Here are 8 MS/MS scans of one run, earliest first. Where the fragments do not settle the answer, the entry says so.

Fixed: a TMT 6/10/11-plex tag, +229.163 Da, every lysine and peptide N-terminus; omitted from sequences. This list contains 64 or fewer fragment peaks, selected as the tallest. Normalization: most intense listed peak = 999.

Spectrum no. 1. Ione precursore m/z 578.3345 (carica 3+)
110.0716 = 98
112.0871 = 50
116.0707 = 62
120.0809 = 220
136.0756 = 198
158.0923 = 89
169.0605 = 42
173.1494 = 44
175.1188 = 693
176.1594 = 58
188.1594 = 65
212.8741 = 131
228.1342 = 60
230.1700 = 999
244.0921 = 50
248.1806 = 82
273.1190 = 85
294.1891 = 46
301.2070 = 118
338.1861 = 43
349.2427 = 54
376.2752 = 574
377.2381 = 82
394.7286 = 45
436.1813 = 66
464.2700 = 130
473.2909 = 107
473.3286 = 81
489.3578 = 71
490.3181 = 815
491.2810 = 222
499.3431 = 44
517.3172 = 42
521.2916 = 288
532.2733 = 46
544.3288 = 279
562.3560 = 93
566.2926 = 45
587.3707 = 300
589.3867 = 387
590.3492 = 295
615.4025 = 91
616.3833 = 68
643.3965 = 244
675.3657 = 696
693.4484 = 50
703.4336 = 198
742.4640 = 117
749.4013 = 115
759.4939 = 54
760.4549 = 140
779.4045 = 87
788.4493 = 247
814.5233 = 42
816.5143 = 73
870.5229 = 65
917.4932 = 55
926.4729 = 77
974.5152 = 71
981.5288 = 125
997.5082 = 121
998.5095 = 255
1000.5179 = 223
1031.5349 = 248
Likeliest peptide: AYGPGLEGGLVNK (0.99)
Modified residues: only the fixed ones
Chemical formula: C73[13C]8H131N17[15N]2O22
Calculated monoisotopic mass: 1731.9925 Da
Protein's organism: Equus caballus
Observed mass: 1731.982 Da
Identified fragments:
110.0716 = 98 (n/a)
112.0871 = 50 (n/a)
116.0707 = 62 (n/a)
120.0809 = 220 (n/a)
136.0756 = 198 (immonium Y)
158.0923 = 89 (n/a)
169.0605 = 42 (n/a)
173.1494 = 44 (n/a)
175.1188 = 693 (n/a)
176.1594 = 58 (n/a)
188.1594 = 65 (n/a)
212.8741 = 131 (n/a)
228.1342 = 60 (internal GGL)
230.1700 = 999 (whole tag)
244.0921 = 50 (internal EGG)
248.1806 = 82 (n/a)
273.1190 = 85 (n/a)
294.1891 = 46 (n/a)
301.2070 = 118 (b(1))
338.1861 = 43 (n/a)
349.2427 = 54 (n/a)
376.2752 = 574 (y(1))
377.2381 = 82 (n/a)
394.7286 = 45 (n/a)
436.1813 = 66 (n/a)
464.2700 = 130 (b(2))
473.2909 = 107 (n/a)
473.3286 = 81 (n/a)
489.3578 = 71 (n/a)
490.3181 = 815 (y(2))
491.2810 = 222 (n/a)
499.3431 = 44 (n/a)
517.3172 = 42 (n/a)
521.2916 = 288 (b(3))
532.2733 = 46 (n/a)
544.3288 = 279 (n/a)
562.3560 = 93 (n/a)
566.2926 = 45 (n/a)
587.3707 = 300 (n/a)
589.3867 = 387 (y(3))
590.3492 = 295 (n/a)
615.4025 = 91 (n/a)
616.3833 = 68 (n/a)
643.3965 = 244 (n/a)
675.3657 = 696 (b(5))
693.4484 = 50 (n/a)
703.4336 = 198 (n/a)
742.4640 = 117 (y(5)-NH3)
749.4013 = 115 (n/a)
759.4939 = 54 (y(5))
760.4549 = 140 (a(6))
779.4045 = 87 (n/a)
788.4493 = 247 (b(6))
814.5233 = 42 (n/a)
816.5143 = 73 (y(6))
870.5229 = 65 (n/a)
917.4932 = 55 (b(7))
926.4729 = 77 (n/a)
974.5152 = 71 (b(8))
981.5288 = 125 (n/a)
997.5082 = 121 (n/a)
998.5095 = 255 (n/a)
1000.5179 = 223 (n/a)
1031.5349 = 248 (b(9))

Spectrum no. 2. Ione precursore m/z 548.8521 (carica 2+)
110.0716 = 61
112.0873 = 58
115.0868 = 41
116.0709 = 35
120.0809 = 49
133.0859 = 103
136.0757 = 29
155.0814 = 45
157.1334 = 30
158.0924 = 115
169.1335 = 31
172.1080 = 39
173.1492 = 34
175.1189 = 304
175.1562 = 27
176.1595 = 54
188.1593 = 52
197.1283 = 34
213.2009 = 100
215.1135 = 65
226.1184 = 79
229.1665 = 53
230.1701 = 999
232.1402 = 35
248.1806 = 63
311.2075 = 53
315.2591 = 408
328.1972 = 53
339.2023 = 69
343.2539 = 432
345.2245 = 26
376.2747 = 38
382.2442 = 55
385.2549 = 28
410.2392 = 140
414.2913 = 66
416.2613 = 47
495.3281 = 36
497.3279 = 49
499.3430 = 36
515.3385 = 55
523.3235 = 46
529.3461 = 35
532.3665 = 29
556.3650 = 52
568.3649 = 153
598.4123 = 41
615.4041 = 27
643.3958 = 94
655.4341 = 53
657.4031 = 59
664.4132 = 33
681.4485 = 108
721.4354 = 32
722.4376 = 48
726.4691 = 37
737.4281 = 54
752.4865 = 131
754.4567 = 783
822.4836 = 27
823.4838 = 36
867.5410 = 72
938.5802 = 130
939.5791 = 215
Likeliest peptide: LPGALALGR (0.99)
Modified residues: only the fixed ones
Chemical formula: C47[13C]4H90N13[15N]O12
Calculated monoisotopic mass: 1095.6967 Da
Protein's organism: Equus caballus
Observed mass: 1095.690 Da
Identified fragments:
110.0716 = 61 (n/a)
112.0873 = 58 (immonium R-NH3)
115.0868 = 41 (n/a)
116.0709 = 35 (n/a)
120.0809 = 49 (n/a)
133.0859 = 103 (n/a)
136.0757 = 29 (n/a)
155.0814 = 45 (internal PG)
157.1334 = 30 (n/a)
158.0924 = 115 (y(1)-NH3)
169.1335 = 31 (n/a)
172.1080 = 39 (n/a)
173.1492 = 34 (n/a)
175.1189 = 304 (y(1))
175.1562 = 27 (n/a)
176.1595 = 54 (n/a)
188.1593 = 52 (n/a)
197.1283 = 34 (n/a)
213.2009 = 100 (n/a)
215.1135 = 65 (y(2)-NH3)
226.1184 = 79 (internal PGA)
229.1665 = 53 (n/a)
230.1701 = 999 (whole tag)
232.1402 = 35 (y(2))
248.1806 = 63 (n/a)
311.2075 = 53 (n/a)
315.2591 = 408 (a(1))
328.1972 = 53 (y(3)-NH3)
339.2023 = 69 (internal PGAL)
343.2539 = 432 (b(1))
345.2245 = 26 (y(3))
376.2747 = 38 (n/a)
382.2442 = 55 (n/a)
385.2549 = 28 (n/a)
410.2392 = 140 (internal PGALA)
414.2913 = 66 (n/a)
416.2613 = 47 (y(4))
495.3281 = 36 (n/a)
497.3279 = 49 (b(3))
499.3430 = 36 (n/a)
515.3385 = 55 (n/a)
523.3235 = 46 (internal PGALAL)
529.3461 = 35 (y(5))
532.3665 = 29 (n/a)
556.3650 = 52 (n/a)
568.3649 = 153 (b(4))
598.4123 = 41 (n/a)
615.4041 = 27 (n/a)
643.3958 = 94 (n/a)
655.4341 = 53 (n/a)
657.4031 = 59 (y(7))
664.4132 = 33 (n/a)
681.4485 = 108 (b(5))
721.4354 = 32 (n/a)
722.4376 = 48 (n/a)
726.4691 = 37 (n/a)
737.4281 = 54 (y(8)-NH3)
752.4865 = 131 (b(6))
754.4567 = 783 (y(8))
822.4836 = 27 (n/a)
823.4838 = 36 (n/a)
867.5410 = 72 (n/a)
938.5802 = 130 (n/a)
939.5791 = 215 (n/a)

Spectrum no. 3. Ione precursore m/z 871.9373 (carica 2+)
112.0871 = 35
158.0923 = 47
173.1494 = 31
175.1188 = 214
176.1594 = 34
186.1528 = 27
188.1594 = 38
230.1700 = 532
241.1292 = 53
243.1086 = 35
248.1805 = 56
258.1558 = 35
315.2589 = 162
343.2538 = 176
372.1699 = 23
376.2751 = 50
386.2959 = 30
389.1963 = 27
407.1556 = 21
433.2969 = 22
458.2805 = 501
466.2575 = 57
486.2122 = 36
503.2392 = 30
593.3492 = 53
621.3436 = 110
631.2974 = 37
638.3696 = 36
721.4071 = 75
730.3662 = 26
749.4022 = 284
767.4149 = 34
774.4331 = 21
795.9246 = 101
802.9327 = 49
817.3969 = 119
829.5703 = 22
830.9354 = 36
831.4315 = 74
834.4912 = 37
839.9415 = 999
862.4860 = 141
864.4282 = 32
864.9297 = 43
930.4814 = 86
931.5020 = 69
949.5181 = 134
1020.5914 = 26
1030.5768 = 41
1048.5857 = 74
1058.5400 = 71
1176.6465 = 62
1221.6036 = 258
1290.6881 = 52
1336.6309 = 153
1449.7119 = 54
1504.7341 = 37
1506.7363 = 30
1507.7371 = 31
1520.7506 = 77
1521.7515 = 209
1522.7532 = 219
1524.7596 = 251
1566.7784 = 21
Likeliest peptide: LDYQISVQNM[Oxidation]MR (0.55); else LDYQISVQNMM[Oxidation]R (0.45)
Positional isomers that this scan does not fully resolve.
Observed mass: 1741.860 Da
Identified fragments (best match):
112.0871 = 35 (immonium R-NH3)
158.0923 = 47 (y(1)-NH3)
173.1494 = 31 (n/a)
175.1188 = 214 (y(1))
176.1594 = 34 (n/a)
186.1528 = 27 (n/a)
188.1594 = 38 (n/a)
230.1700 = 532 (whole tag)
241.1292 = 53 (n/a)
243.1086 = 35 (n/a)
248.1805 = 56 (n/a)
258.1558 = 35 (n/a)
315.2589 = 162 (a(1))
343.2538 = 176 (b(1))
372.1699 = 23 (n/a)
376.2751 = 50 (n/a)
386.2959 = 30 (n/a)
389.1963 = 27 (y(3)-CH4SO)
407.1556 = 21 (internal DYQ)
433.2969 = 22 (n/a)
458.2805 = 501 (b(2))
466.2575 = 57 (n/a)
486.2122 = 36 (n/a)
503.2392 = 30 (y(4)-CH4SO)
593.3492 = 53 (a(3))
621.3436 = 110 (b(3))
631.2974 = 37 (y(5)-CH4SO)
638.3696 = 36 (n/a)
721.4071 = 75 (a(4))
730.3662 = 26 (y(6)-CH4SO)
749.4022 = 284 (b(4))
767.4149 = 34 (n/a)
774.4331 = 21 (n/a)
795.9246 = 101 (n/a)
802.9327 = 49 (n/a)
817.3969 = 119 (y(7)-CH4SO)
829.5703 = 22 (n/a)
830.9354 = 36 (n/a)
831.4315 = 74 (n/a)
834.4912 = 37 (a(5))
839.9415 = 999 (precursor-CH4SO²⁺)
862.4860 = 141 (b(5))
864.4282 = 32 (n/a)
864.9297 = 43 (n/a)
930.4814 = 86 (y(8)-CH4SO)
931.5020 = 69 (b(6)-H2O)
949.5181 = 134 (b(6))
1020.5914 = 26 (a(7))
1030.5768 = 41 (b(7)-H2O)
1048.5857 = 74 (b(7))
1058.5400 = 71 (y(9)-CH4SO)
1176.6465 = 62 (b(8))
1221.6036 = 258 (y(10)-CH4SO)
1290.6881 = 52 (b(9))
1336.6309 = 153 (y(11)-CH4SO)
1449.7119 = 54 (n/a)
1504.7341 = 37 (n/a)
1506.7363 = 30 (n/a)
1507.7371 = 31 (n/a)
1520.7506 = 77 (n/a)
1521.7515 = 209 (n/a)
1522.7532 = 219 (n/a)
1524.7596 = 251 (n/a)
1566.7784 = 21 (n/a)

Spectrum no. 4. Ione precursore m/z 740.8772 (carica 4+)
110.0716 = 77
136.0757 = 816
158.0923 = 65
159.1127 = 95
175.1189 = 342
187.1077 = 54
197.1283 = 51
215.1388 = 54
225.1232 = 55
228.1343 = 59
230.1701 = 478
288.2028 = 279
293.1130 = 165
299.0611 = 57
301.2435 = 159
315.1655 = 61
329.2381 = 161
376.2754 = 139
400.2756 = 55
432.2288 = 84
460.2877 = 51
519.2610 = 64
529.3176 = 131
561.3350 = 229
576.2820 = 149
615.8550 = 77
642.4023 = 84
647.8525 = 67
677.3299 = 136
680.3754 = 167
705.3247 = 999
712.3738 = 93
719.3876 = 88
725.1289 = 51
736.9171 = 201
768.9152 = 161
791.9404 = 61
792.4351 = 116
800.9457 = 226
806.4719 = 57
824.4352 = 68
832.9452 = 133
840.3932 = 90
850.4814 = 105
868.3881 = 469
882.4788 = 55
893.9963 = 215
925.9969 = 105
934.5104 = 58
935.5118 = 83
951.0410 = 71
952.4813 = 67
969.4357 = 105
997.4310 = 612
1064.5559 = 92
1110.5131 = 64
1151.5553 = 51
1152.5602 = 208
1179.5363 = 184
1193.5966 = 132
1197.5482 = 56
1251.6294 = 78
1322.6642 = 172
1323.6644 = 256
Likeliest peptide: SDSGEYELSVQIENM[Oxidation]KDTATIR (0.99)
Modified residues: oxidation on M15
Chemical formula: C119[13C]8H208N30[15N]2O46S
Calculated monoisotopic mass: 2959.4850 Da
Protein's organism: Equus caballus
Observed mass: 2959.480 Da
Identified fragments:
110.0716 = 77 (n/a)
136.0757 = 816 (immonium Y)
158.0923 = 65 (y(1)-NH3)
159.1127 = 95 (internal SV-CO)
175.1189 = 342 (y(1))
187.1077 = 54 (internal SV)
197.1283 = 51 (internal TI-H2O)
215.1388 = 54 (internal TI)
225.1232 = 55 (n/a)
228.1343 = 59 (internal VQ)
230.1701 = 478 (whole tag)
288.2028 = 279 (y(2))
293.1130 = 165 (internal EY)
299.0611 = 57 (n/a)
301.2435 = 159 (n/a)
315.1655 = 61 (internal SVQ)
329.2381 = 161 (n/a)
376.2754 = 139 (n/a)
400.2756 = 55 (n/a)
432.2288 = 84 (b(2))
460.2877 = 51 (y(4))
519.2610 = 64 (b(3))
529.3176 = 131 (n/a)
561.3350 = 229 (y(5))
576.2820 = 149 (b(4))
615.8550 = 77 (y(9)-CH4SO²⁺)
642.4023 = 84 (n/a)
647.8525 = 67 (y(9)²⁺)
677.3299 = 136 (a(5))
680.3754 = 167 (y(10)-CH4SO²⁺)
705.3247 = 999 (b(5))
712.3738 = 93 (y(10)²⁺)
719.3876 = 88 (n/a)
725.1289 = 51 (n/a)
736.9171 = 201 (y(11)-CH4SO²⁺)
768.9152 = 161 (y(11)²⁺)
791.9404 = 61 (n/a)
792.4351 = 116 (n/a)
800.9457 = 226 (y(12)-CH4SO²⁺)
806.4719 = 57 (n/a)
824.4352 = 68 (y(12)-NH3²⁺)
832.9452 = 133 (y(12)²⁺)
840.3932 = 90 (a(6))
850.4814 = 105 (y(13)-CH4SO²⁺)
868.3881 = 469 (b(6))
882.4788 = 55 (y(13)²⁺)
893.9963 = 215 (y(14)-CH4SO²⁺)
925.9969 = 105 (y(14)²⁺)
934.5104 = 58 (n/a)
935.5118 = 83 (n/a)
951.0410 = 71 (n/a)
952.4813 = 67 (n/a)
969.4357 = 105 (a(7))
997.4310 = 612 (b(7))
1064.5559 = 92 (n/a)
1110.5131 = 64 (b(8))
1151.5553 = 51 (n/a)
1152.5602 = 208 (n/a)
1179.5363 = 184 (b(9)-H2O)
1193.5966 = 132 (n/a)
1197.5482 = 56 (b(9))
1251.6294 = 78 (n/a)
1322.6642 = 172 (n/a)
1323.6644 = 256 (n/a)

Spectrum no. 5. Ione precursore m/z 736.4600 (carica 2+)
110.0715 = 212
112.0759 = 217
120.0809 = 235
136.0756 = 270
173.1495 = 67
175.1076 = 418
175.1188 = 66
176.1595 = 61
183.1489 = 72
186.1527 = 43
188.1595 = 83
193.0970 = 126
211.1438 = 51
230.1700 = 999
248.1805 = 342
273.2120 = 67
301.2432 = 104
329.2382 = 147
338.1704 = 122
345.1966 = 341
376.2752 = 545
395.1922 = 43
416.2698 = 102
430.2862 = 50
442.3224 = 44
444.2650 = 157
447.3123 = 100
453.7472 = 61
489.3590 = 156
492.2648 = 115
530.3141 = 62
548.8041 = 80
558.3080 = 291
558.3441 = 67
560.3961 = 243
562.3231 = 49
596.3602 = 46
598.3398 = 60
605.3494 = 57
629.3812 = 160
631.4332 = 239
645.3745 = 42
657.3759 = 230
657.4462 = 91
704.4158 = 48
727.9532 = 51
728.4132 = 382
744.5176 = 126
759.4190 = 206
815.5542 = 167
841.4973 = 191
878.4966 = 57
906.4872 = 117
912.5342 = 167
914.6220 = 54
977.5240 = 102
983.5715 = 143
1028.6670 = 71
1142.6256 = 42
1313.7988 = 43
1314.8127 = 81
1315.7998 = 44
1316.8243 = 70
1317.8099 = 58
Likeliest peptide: DVNVAIAAIK (0.99)
Modified residues: only the fixed ones
Chemical formula: C61[13C]8H120N14[15N]2O18
Calculated monoisotopic mass: 1470.9176 Da
Protein's organism: Equus caballus
Observed mass: 1470.905 Da
Identified fragments:
110.0715 = 212 (n/a)
112.0759 = 217 (n/a)
120.0809 = 235 (n/a)
136.0756 = 270 (n/a)
173.1495 = 67 (n/a)
175.1076 = 418 (n/a)
175.1188 = 66 (n/a)
176.1595 = 61 (n/a)
183.1489 = 72 (n/a)
186.1527 = 43 (n/a)
188.1595 = 83 (n/a)
193.0970 = 126 (n/a)
211.1438 = 51 (n/a)
230.1700 = 999 (whole tag)
248.1805 = 342 (n/a)
273.2120 = 67 (n/a)
301.2432 = 104 (n/a)
329.2382 = 147 (n/a)
338.1704 = 122 (n/a)
345.1966 = 341 (b(1))
376.2752 = 545 (y(1))
395.1922 = 43 (n/a)
416.2698 = 102 (a(2))
430.2862 = 50 (n/a)
442.3224 = 44 (n/a)
444.2650 = 157 (b(2))
447.3123 = 100 (n/a)
453.7472 = 61 (n/a)
489.3590 = 156 (y(2))
492.2648 = 115 (n/a)
530.3141 = 62 (a(3))
548.8041 = 80 (n/a)
558.3080 = 291 (b(3))
558.3441 = 67 (n/a)
560.3961 = 243 (y(3))
562.3231 = 49 (n/a)
596.3602 = 46 (n/a)
598.3398 = 60 (n/a)
605.3494 = 57 (n/a)
629.3812 = 160 (a(4))
631.4332 = 239 (y(4))
645.3745 = 42 (n/a)
657.3759 = 230 (b(4))
657.4462 = 91 (n/a)
704.4158 = 48 (n/a)
727.9532 = 51 (precursor-NH3²⁺)
728.4132 = 382 (b(5))
744.5176 = 126 (y(5))
759.4190 = 206 (n/a)
815.5542 = 167 (y(6))
841.4973 = 191 (b(6))
878.4966 = 57 (n/a)
906.4872 = 117 (n/a)
912.5342 = 167 (b(7))
914.6220 = 54 (y(7))
977.5240 = 102 (n/a)
983.5715 = 143 (b(8))
1028.6670 = 71 (y(8))
1142.6256 = 42 (n/a)
1313.7988 = 43 (n/a)
1314.8127 = 81 (n/a)
1315.7998 = 44 (n/a)
1316.8243 = 70 (n/a)
1317.8099 = 58 (n/a)

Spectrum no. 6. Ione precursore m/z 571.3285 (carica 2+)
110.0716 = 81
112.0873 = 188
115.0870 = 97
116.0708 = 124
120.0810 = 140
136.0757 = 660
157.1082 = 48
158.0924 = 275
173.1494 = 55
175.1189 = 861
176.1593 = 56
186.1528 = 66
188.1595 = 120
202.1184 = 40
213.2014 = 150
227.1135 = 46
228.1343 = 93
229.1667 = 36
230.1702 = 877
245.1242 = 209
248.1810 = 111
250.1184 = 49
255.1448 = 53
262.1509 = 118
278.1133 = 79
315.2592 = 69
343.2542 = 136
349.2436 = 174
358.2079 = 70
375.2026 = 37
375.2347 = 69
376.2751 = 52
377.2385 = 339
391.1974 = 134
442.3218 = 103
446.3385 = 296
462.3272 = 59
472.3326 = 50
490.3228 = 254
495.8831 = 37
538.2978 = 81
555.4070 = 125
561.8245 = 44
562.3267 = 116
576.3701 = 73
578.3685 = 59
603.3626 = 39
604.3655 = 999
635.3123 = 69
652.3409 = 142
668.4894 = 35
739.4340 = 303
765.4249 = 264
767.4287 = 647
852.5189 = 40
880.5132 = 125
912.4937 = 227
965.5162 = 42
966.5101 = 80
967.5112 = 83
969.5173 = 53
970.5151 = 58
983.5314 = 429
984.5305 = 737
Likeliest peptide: FLNYLSR (0.99)
Modified residues: only the fixed ones
Chemical formula: C51[13C]4H85N12[15N]O13
Calculated monoisotopic mass: 1140.6494 Da
Protein's organism: Equus caballus
Observed mass: 1140.642 Da
Identified fragments:
110.0716 = 81 (n/a)
112.0873 = 188 (immonium R-NH3)
115.0870 = 97 (n/a)
116.0708 = 124 (n/a)
120.0810 = 140 (immonium F)
136.0757 = 660 (immonium Y)
157.1082 = 48 (y(1)-H2O)
158.0924 = 275 (y(1)-NH3)
173.1494 = 55 (n/a)
175.1189 = 861 (y(1))
176.1593 = 56 (n/a)
186.1528 = 66 (n/a)
188.1595 = 120 (n/a)
202.1184 = 40 (n/a)
213.2014 = 150 (n/a)
227.1135 = 46 (n/a)
228.1343 = 93 (internal LN)
229.1667 = 36 (n/a)
230.1702 = 877 (whole tag)
245.1242 = 209 (y(2)-NH3)
248.1810 = 111 (n/a)
250.1184 = 49 (internal NY-CO)
255.1448 = 53 (n/a)
262.1509 = 118 (y(2))
278.1133 = 79 (internal NY)
315.2592 = 69 (n/a)
343.2542 = 136 (n/a)
349.2436 = 174 (a(1))
358.2079 = 70 (y(3)-NH3)
375.2026 = 37 (n/a)
375.2347 = 69 (y(3))
376.2751 = 52 (n/a)
377.2385 = 339 (b(1))
391.1974 = 134 (internal LNY)
442.3218 = 103 (n/a)
446.3385 = 296 (n/a)
462.3272 = 59 (a(2))
472.3326 = 50 (n/a)
490.3228 = 254 (b(2))
495.8831 = 37 (n/a)
538.2978 = 81 (y(4))
555.4070 = 125 (n/a)
561.8245 = 44 (n/a)
562.3267 = 116 (precursor-H2O²⁺)
576.3701 = 73 (a(3))
578.3685 = 59 (n/a)
603.3626 = 39 (n/a)
604.3655 = 999 (b(3))
635.3123 = 69 (y(5)-NH3)
652.3409 = 142 (y(5))
668.4894 = 35 (n/a)
739.4340 = 303 (a(4))
765.4249 = 264 (y(6))
767.4287 = 647 (b(4))
852.5189 = 40 (a(5))
880.5132 = 125 (b(5))
912.4937 = 227 (n/a)
965.5162 = 42 (n/a)
966.5101 = 80 (n/a)
967.5112 = 83 (n/a)
969.5173 = 53 (n/a)
970.5151 = 58 (n/a)
983.5314 = 429 (n/a)
984.5305 = 737 (n/a)

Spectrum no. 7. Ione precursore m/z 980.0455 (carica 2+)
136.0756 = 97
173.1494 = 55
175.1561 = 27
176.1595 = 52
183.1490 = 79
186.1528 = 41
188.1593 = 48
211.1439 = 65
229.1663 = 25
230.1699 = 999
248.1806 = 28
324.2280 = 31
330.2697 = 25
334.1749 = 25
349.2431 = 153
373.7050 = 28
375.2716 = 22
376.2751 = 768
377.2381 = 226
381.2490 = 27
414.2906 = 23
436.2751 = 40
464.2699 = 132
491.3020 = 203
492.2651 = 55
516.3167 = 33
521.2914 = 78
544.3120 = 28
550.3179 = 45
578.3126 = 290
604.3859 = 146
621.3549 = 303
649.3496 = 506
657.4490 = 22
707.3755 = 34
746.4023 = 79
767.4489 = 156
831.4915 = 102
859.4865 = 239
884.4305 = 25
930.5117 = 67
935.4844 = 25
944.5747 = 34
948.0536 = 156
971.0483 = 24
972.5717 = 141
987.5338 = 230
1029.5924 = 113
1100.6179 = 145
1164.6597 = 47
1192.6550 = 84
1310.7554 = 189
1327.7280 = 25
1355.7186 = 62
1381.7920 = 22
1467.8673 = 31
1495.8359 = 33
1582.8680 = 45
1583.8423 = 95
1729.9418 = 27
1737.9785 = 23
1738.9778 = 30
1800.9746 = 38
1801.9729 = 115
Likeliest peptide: FSGGAPILGYYIDK (0.99)
Modified residues: only the fixed ones
Chemical formula: C88[13C]8H145N17[15N]2O24
Calculated monoisotopic mass: 1958.0919 Da
Protein's organism: Equus caballus
Observed mass: 1958.076 Da
Identified fragments:
136.0756 = 97 (immonium Y)
173.1494 = 55 (n/a)
175.1561 = 27 (n/a)
176.1595 = 52 (n/a)
183.1490 = 79 (internal PI-CO)
186.1528 = 41 (n/a)
188.1593 = 48 (n/a)
211.1439 = 65 (internal PI)
229.1663 = 25 (n/a)
230.1699 = 999 (whole tag)
248.1806 = 28 (n/a)
324.2280 = 31 (internal PIL)
330.2697 = 25 (n/a)
334.1749 = 25 (internal LGY)
349.2431 = 153 (a(1))
373.7050 = 28 (n/a)
375.2716 = 22 (n/a)
376.2751 = 768 (y(1))
377.2381 = 226 (b(1))
381.2490 = 27 (internal PILG)
414.2906 = 23 (n/a)
436.2751 = 40 (a(2))
464.2699 = 132 (b(2))
491.3020 = 203 (y(2))
492.2651 = 55 (n/a)
516.3167 = 33 (n/a)
521.2914 = 78 (b(3))
544.3120 = 28 (internal PILGY)
550.3179 = 45 (a(4))
578.3126 = 290 (b(4))
604.3859 = 146 (y(3))
621.3549 = 303 (a(5))
649.3496 = 506 (b(5))
657.4490 = 22 (n/a)
707.3755 = 34 (internal PILGYY)
746.4023 = 79 (b(6))
767.4489 = 156 (y(4))
831.4915 = 102 (a(7))
859.4865 = 239 (b(7))
884.4305 = 25 (n/a)
930.5117 = 67 (y(5))
935.4844 = 25 (n/a)
944.5747 = 34 (a(8))
948.0536 = 156 (n/a)
971.0483 = 24 (precursor-H2O²⁺)
972.5717 = 141 (b(8))
987.5338 = 230 (y(6))
1029.5924 = 113 (b(9))
1100.6179 = 145 (y(7))
1164.6597 = 47 (a(10))
1192.6550 = 84 (b(10))
1310.7554 = 189 (y(9))
1327.7280 = 25 (a(11))
1355.7186 = 62 (b(11))
1381.7920 = 22 (y(10))
1467.8673 = 31 (n/a)
1495.8359 = 33 (y(12))
1582.8680 = 45 (y(13))
1583.8423 = 95 (b(13))
1729.9418 = 27 (n/a)
1737.9785 = 23 (n/a)
1738.9778 = 30 (n/a)
1800.9746 = 38 (n/a)
1801.9729 = 115 (n/a)

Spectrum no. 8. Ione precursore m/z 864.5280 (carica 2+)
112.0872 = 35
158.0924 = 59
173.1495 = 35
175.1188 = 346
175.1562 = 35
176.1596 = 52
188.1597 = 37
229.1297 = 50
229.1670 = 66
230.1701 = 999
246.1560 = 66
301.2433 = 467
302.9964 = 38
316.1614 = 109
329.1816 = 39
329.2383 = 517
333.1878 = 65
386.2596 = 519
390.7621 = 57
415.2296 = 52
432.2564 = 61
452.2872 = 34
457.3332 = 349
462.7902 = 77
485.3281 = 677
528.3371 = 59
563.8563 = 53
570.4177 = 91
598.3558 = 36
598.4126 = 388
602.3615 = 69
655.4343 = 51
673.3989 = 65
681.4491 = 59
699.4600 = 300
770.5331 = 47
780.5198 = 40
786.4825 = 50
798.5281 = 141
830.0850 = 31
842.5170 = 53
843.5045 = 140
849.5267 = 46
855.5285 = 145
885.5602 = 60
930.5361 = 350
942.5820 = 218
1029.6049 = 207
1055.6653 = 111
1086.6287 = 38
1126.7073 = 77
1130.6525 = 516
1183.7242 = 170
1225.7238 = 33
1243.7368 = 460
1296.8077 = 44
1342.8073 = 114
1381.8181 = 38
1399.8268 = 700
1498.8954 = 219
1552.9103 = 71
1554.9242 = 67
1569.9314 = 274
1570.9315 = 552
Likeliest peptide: VGVITVSGLAGLVSAR (0.99)
Modified residues: only the fixed ones
Chemical formula: C74[13C]4H139N20[15N]O22
Calculated monoisotopic mass: 1727.0508 Da
Observed mass: 1727.041 Da
Identified fragments:
112.0872 = 35 (immonium R-NH3)
158.0924 = 59 (y(1)-NH3)
173.1495 = 35 (n/a)
175.1188 = 346 (y(1))
175.1562 = 35 (n/a)
176.1596 = 52 (n/a)
188.1597 = 37 (n/a)
229.1297 = 50 (y(2)-NH3)
229.1670 = 66 (n/a)
230.1701 = 999 (whole tag)
246.1560 = 66 (y(2))
301.2433 = 467 (a(1))
302.9964 = 38 (n/a)
316.1614 = 109 (y(3)-NH3)
329.1816 = 39 (internal SGLA)
329.2383 = 517 (b(1))
333.1878 = 65 (y(3))
386.2596 = 519 (b(2))
390.7621 = 57 (n/a)
415.2296 = 52 (y(4)-NH3)
432.2564 = 61 (y(4))
452.2872 = 34 (n/a)
457.3332 = 349 (a(3))
462.7902 = 77 (n/a)
485.3281 = 677 (b(3))
528.3371 = 59 (n/a)
563.8563 = 53 (n/a)
570.4177 = 91 (a(4))
598.3558 = 36 (n/a)
598.4126 = 388 (b(4))
602.3615 = 69 (y(6))
655.4343 = 51 (n/a)
673.3989 = 65 (y(7))
681.4491 = 59 (b(5)-H2O)
699.4600 = 300 (b(5))
770.5331 = 47 (a(6))
780.5198 = 40 (b(6)-H2O)
786.4825 = 50 (y(8))
798.5281 = 141 (b(6))
830.0850 = 31 (n/a)
842.5170 = 53 (n/a)
843.5045 = 140 (y(9))
849.5267 = 46 (n/a)
855.5285 = 145 (precursor-H2O²⁺)
885.5602 = 60 (b(7))
930.5361 = 350 (y(10))
942.5820 = 218 (b(8))
1029.6049 = 207 (y(11))
1055.6653 = 111 (b(9))
1086.6287 = 38 (n/a)
1126.7073 = 77 (b(10))
1130.6525 = 516 (y(12))
1183.7242 = 170 (b(11))
1225.7238 = 33 (y(13)-H2O)
1243.7368 = 460 (y(13))
1296.8077 = 44 (b(12))
1342.8073 = 114 (y(14))
1381.8181 = 38 (y(15)-H2O)
1399.8268 = 700 (y(15))
1498.8954 = 219 (n/a)
1552.9103 = 71 (n/a)
1554.9242 = 67 (n/a)
1569.9314 = 274 (n/a)
1570.9315 = 552 (n/a)

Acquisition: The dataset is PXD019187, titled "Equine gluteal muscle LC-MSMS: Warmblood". The biological material was derived from Equus caballus. The study asks which molecular changes drive myofibrillar myopathy (MFM) in Warmblood horses. Gluteus medius biopsies from 5 MFM and 4 control Warmblood horses were profiled by TMT10 quantitative proteomics alongside a separate mRNA-seq dataset. Sample details: strain: Warmblood; material: gluteus medius muscle; mixed groups: myofibrillar myopathy and control horses in one TMT10 set; extract: RIPA buffer protein extract, tryptic peptides. Digestion protease: trypsin. Instrument used: Q Exactive HF.